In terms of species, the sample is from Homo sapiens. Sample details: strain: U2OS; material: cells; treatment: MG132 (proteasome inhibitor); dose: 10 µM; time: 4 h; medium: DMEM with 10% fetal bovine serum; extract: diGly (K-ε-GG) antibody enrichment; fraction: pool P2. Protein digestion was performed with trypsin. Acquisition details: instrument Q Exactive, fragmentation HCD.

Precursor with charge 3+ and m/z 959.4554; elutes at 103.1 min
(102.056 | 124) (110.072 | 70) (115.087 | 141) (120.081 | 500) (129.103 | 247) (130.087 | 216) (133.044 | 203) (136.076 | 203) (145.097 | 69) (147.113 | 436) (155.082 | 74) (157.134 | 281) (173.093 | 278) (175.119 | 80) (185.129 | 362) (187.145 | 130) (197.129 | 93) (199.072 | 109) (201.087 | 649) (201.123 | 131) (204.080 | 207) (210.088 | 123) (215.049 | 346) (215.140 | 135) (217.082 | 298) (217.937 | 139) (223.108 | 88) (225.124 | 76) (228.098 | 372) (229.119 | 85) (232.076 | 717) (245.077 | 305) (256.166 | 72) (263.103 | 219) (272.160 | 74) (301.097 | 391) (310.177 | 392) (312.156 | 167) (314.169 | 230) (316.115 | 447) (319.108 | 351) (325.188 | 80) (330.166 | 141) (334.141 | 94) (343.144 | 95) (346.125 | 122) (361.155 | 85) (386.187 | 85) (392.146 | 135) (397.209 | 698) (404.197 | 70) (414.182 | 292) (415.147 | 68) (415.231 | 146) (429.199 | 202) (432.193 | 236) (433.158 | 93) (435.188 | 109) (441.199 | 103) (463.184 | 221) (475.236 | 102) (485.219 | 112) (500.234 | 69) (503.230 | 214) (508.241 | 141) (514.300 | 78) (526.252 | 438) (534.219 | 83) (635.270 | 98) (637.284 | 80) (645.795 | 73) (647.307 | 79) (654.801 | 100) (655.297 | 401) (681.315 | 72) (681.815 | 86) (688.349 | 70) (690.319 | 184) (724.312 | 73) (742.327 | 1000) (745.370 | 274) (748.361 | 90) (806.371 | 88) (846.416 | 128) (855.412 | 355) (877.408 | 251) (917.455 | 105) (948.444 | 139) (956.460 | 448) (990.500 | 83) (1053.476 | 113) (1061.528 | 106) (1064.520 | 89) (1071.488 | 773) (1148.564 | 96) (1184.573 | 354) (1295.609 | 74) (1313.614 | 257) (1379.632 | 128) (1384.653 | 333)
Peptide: AC(+57.02)SLAK(+114.04)TAFDEAIAELDTLSEESYK, high, 99%
Modified residues: carbamidomethylation on C2 and a diglycine remnant of ubiquitin on K6; Formula: C123H194N30O47S; Calculated monoisotopic mass: 2875.3433 Da; Error: +0.4 ppm; Share of listed intensity explained: 84%; Bond coverage: 22 of 24; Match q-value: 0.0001; Protein match: 14-3-3 protein zeta/delta (YWHAZ, P63104); Residues: 188-212
Peak labels:
| m/z | ion |
|---|---|
| 742.33 | y6 |
| 1071.49 | y9 |
| 232.08 | b2 |
| 397.21 | y3 |
| 201.09 | EA internal |
| 120.08 | imm(F) |
| 956.46 | y8 |
| 316.12 | DEA internal |
| 526.25 | y4 |
| 147.11 | y1 |
| 655.30 | y5 |
| 310.18 | y2 |
| 301.10 | b3-H2O |
| 185.13 | LA internal |
| 855.41 | y7 |
| 1184.57 | y10 |
| 319.11 | b3 |
| 1384.65 | y12 |
| 245.08 | DE internal |
| 217.08 | DT internal |
| 414.18 | b4-H2O |
| 157.13 | LA-CO internal |
| 173.09 | TA internal |
| 745.37 | b6 |
| 1313.61 | y11 |
| 129.10 | y1-H2O |
| 432.19 | b4 |
| 463.18 | AFDE internal |
| 263.10 | FD internal |
| 130.09 | y1-NH3 |
| 503.23 | b5 |
| 204.08 | a2 |
| 136.08 | imm(Y) |
| 133.04 | imm(C(cam)) |
| 429.20 | DEAI internal |
| 690.32 | b12^2 |
| 312.16 | LDT-H2O internal |
| 415.23 | AK(+114.04)T internal |
| 330.17 | LDT internal |
| 508.24 | y4-H2O |
| 392.15 | FDE internal |
| 215.14 | TL internal |
| 201.12 | SL internal |
| 187.15 | TL-CO internal |
| 846.42 | b7 |
| 1379.63 | b12 |
| 102.06 | imm(E) |
| 346.13 | SEE internal |
| 1053.48 | y9-H2O |
| 485.22 | b5-H2O |
| 435.19 | TAFD internal |
| 199.07 | DT-H2O internal |
| 917.46 | b8 |
| 475.24 | a5 |
| 654.80 | b11^2 |
| 343.14 | C(+57.02)SL-H2O internal |
| 334.14 | AFD internal |
| 197.13 | TL-H2O internal |
| 433.16 | SEES internal |
| 1064.52 | b9 |
| 681.82 | b12-H2O^2 13C |
| 361.16 | C(+57.02)SL internal |
| 229.12 | LD internal |
| 637.28 | y5-H2O |
| 514.30 | SLAK(+114.04) internal |
| 155.08 | TA-H2O internal |
| 1295.61 | y11-H2O |
| 272.16 | SLA internal |
| 645.80 | b11-H2O^2 |
| 724.31 | y6-H2O |
| 681.32 | b12-H2O^2 |
| 256.17 | AIA internal |
| 404.20 | a4 |
| 145.10 | TA-CO internal |